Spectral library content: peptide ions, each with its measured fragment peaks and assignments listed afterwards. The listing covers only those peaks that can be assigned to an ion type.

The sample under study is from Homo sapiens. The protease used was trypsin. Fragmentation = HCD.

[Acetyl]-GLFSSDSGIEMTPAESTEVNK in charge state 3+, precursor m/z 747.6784
[120.081, 869] imm F, [129.102, 90] y1-H2O, [141.102, 64] int PA-CO, [147.112, 78] y1, [169.097, 113] int PA, [213.123, 278] b2, [235.108, 69] int FS, [261.156, 127] y2,
[298.140, 83] int PAE, [332.196, 90] a3, [360.188, 221] b3, [447.223, 165] b4, [487.742, 414] y9++, [615.259, 124] int PAESTE, [677.350, 182] y6, [775.322, 94] b8-H2O,
[806.387, 166] y7, [877.423, 169] y8, [957.451, 63] y9-NH3, [974.476, 1000] y9, [1075.523, 211] y10, [1206.564, 126] y11, [1335.613, 136] y12
Match probability: 99%

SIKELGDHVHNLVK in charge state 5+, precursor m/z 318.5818
[110.072, 671] imm H, [129.102, 1000] y1-H2O, [130.086, 365] y1-NH3, [147.113, 434] y1, [173.128, 664] a2, [201.124, 72] b2, [246.181, 189] y2, [340.186, 115] y9+++,
[359.263, 62] y3, [423.750, 64] y7++, [458.256, 86] b4, [509.775, 156] y9++, [610.368, 83] y5
Match probability: 99%